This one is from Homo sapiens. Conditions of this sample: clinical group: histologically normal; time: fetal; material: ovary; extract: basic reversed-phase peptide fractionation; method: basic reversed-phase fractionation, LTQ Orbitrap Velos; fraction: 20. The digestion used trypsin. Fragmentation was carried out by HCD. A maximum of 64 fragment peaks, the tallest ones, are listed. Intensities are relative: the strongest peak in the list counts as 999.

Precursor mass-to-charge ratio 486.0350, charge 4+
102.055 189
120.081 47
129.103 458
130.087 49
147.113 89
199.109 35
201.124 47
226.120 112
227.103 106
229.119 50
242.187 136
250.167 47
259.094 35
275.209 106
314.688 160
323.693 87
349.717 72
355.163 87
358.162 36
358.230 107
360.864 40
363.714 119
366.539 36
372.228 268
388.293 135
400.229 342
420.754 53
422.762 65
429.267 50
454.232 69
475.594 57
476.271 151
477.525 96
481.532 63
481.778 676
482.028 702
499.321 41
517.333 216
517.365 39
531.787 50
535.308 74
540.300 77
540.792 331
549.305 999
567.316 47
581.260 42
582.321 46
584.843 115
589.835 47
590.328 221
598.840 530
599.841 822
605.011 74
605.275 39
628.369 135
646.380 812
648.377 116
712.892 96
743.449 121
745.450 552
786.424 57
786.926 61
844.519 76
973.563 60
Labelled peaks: y1 at 147.11, y2 at 275.21, y3 at 388.29, y4 at 517.33, y5 at 646.38, y5²⁺ at 323.69, y6 at 745.45, y7 at 844.52, y7²⁺ at 422.76, y8 at 973.56, y10²⁺ at 599.84, y10³⁺ at 400.23, y13²⁺ at 786.42, y14³⁺ at 567.32, y15³⁺ at 605.01, b2 at 242.19, b6 at 743.45, b6²⁺ at 372.23, b7²⁺ at 420.75, b9²⁺ at 549.31, b9³⁺ at 366.54, b10²⁺ at 598.84, b11²⁺ at 648.38, b12²⁺ at 712.89, b12³⁺ at 475.59, y1-H2O at 129.10, y1-NH3 at 130.09, y4-H2O at 499.32, y4-H2O²⁺ at 250.17, y5-H2O at 628.37, y5-H2O²⁺ at 314.69, b6-NH3²⁺ at 363.71, b8-NH3²⁺ at 476.27, b9-H2O²⁺ at 540.30, b9-NH3²⁺ at 540.79, b10-H2O²⁺ at 589.84, b10-NH3²⁺ at 590.33, p-H2O⁴⁺ at 481.53, p-NH3⁴⁺ at 481.78, internal-PE-CO at 199.11, internal-EV-CO at 201.12, internal-PQ at 226.12, internal-PE at 227.10, internal-EV at 229.12, internal-EE at 259.09, internal-EPQ at 355.16, internal-VEE at 358.16, internal-PQEV at 454.23, internal-PEPQE at 581.26, immonium E at 102.06, immonium F at 120.08, p-NH3⁴⁺ 13C at 482.03, y13²⁺ 13C at 786.93
Proposed peptide: KLKFPEPQEVVEELKK
Confidence in the match: near certain, 99%
Close rivals: none close
PTMs: none; Intensity explained: 93%; From protein: Selenoprotein H (SELENOH, Q8IZQ5); Residues: 104-119; Species: Homo sapiens; Measured neutral mass: 1940.111 Da; Order not fixed by the main ion series: F4-E6